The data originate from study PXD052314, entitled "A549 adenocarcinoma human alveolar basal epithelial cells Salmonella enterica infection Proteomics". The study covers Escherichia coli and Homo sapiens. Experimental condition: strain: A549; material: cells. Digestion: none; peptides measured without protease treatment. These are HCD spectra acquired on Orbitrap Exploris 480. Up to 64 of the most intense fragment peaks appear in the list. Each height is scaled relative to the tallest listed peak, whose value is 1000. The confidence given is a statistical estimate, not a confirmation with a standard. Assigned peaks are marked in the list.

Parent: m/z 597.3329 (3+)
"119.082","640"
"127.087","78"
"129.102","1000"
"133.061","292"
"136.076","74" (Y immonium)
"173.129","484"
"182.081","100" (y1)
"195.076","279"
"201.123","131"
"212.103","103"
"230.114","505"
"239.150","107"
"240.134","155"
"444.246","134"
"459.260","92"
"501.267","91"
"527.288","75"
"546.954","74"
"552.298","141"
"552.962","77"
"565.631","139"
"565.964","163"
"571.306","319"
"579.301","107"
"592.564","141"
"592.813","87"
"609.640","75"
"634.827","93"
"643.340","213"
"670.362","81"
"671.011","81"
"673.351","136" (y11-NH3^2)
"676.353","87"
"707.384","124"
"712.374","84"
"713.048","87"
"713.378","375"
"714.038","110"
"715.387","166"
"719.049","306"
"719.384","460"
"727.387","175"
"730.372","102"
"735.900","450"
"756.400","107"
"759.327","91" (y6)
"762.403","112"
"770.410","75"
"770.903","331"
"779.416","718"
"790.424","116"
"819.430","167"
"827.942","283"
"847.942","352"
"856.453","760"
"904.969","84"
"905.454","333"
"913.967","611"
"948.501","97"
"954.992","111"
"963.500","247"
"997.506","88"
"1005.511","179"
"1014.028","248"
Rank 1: KLVSKIAKYPHVEDY
Estimated confidence: 60%
Measured neutral mass: 1788.977 Da